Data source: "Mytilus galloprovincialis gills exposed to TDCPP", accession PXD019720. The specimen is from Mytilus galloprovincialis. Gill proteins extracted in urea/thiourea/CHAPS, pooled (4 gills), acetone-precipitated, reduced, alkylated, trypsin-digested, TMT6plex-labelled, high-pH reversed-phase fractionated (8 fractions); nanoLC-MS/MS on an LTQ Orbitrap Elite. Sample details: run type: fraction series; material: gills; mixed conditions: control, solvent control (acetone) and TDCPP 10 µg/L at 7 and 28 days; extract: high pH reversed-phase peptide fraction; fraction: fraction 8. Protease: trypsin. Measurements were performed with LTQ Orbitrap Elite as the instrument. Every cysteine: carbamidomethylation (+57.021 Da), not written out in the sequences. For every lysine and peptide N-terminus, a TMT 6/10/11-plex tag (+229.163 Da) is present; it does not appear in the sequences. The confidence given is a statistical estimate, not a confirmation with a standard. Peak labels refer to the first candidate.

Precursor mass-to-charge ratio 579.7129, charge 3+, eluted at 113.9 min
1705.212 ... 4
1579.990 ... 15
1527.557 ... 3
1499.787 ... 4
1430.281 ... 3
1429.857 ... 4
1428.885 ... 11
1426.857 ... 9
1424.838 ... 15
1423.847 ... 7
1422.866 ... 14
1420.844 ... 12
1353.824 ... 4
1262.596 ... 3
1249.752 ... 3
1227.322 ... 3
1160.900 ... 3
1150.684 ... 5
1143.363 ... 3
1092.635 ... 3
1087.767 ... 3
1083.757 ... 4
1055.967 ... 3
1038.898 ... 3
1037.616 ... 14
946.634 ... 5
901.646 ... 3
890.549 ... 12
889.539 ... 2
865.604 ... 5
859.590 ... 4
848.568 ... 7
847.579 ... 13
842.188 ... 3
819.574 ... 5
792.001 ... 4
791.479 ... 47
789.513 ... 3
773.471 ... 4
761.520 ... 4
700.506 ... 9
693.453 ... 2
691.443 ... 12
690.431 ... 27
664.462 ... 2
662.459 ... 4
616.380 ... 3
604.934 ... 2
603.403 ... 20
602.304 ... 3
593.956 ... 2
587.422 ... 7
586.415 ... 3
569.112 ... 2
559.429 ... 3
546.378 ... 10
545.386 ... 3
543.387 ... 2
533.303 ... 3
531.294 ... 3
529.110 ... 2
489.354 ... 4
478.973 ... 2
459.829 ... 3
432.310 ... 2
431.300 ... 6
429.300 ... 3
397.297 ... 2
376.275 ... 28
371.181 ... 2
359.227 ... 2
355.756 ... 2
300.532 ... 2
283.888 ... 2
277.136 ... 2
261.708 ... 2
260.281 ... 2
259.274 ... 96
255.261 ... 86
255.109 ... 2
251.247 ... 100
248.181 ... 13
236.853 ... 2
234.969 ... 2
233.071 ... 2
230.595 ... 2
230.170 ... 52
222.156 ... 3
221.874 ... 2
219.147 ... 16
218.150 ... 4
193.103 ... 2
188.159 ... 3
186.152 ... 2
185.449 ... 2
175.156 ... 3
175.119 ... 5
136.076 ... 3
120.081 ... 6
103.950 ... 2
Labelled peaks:
- 120.081: immonium F
- 230.170: intact tag
- 376.275: y_1
- 489.354: y_2
- 546.378: y_3
- 559.429: a_1
- 587.422: b_1
- 603.403: y_4
- 616.380: b_8-NH3++
- 690.431: y_5
- 700.506: b_2
- 773.471: y_6-H2O
- 791.479: y_6
- 819.574: a_3
- 847.579: b_3
- 890.549: y_7
- 946.634: b_4
- 1037.616: y_8
- 1150.684: y_9
Match: KLFVTSGGLK
Posterior probability: 0.99
PTMs: only the fixed ones; Theoretical neutral mass: 1736.1169 Da; Matched intensity: 32%; Bonds covered: 9 of 9; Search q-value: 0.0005; Taxon: Mytilus galloprovincialis; Observed mass: 1736.117 Da; Order not fixed by the main ion series: none